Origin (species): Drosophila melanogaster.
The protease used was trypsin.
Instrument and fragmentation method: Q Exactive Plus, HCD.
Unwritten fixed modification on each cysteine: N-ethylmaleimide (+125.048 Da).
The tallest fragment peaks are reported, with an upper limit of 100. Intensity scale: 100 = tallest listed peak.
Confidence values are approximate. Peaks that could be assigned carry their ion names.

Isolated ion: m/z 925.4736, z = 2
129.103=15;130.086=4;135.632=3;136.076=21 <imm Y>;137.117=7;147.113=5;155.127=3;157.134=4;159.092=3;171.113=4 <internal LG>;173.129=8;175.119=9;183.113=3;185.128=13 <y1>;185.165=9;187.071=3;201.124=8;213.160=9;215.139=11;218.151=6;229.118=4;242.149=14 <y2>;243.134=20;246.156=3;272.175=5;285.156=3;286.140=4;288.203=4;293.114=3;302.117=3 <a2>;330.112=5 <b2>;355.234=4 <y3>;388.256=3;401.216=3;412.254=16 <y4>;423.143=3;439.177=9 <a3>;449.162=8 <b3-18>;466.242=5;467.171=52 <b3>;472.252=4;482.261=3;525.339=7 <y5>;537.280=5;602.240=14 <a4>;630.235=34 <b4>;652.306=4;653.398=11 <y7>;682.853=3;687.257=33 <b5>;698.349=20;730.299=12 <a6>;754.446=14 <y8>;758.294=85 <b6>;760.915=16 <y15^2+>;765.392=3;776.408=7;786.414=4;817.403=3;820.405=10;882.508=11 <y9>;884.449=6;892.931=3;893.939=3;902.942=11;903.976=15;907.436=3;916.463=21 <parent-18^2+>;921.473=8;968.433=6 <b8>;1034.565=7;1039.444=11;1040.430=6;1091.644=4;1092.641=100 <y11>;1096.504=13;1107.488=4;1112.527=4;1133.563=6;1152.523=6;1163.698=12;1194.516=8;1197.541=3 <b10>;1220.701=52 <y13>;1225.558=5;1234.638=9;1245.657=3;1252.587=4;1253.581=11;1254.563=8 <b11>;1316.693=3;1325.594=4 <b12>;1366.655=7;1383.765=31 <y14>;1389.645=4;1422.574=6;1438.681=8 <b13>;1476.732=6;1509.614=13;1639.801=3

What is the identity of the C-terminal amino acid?
Arginine, written R.

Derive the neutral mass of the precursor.
1848.933 Da; that is (m/z − 1.00728) times 2.

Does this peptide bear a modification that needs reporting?
Yes. To be listed: a heavy SILAC label on R17.

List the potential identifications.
{"CTHYGAPLQTGALGLGR(+10.01)": "99%"}

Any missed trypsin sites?
No.

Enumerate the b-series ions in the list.
b2, b3, b4, b5, b6, b8, b10, b11, b12 and b13.

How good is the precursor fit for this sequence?
The theoretical value, m/z 925.4663, yields a relative error of +7.9 ppm.

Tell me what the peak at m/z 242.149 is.
That peak, m/z 242.149, is y2: the last 2 residues (GR), charge 1+.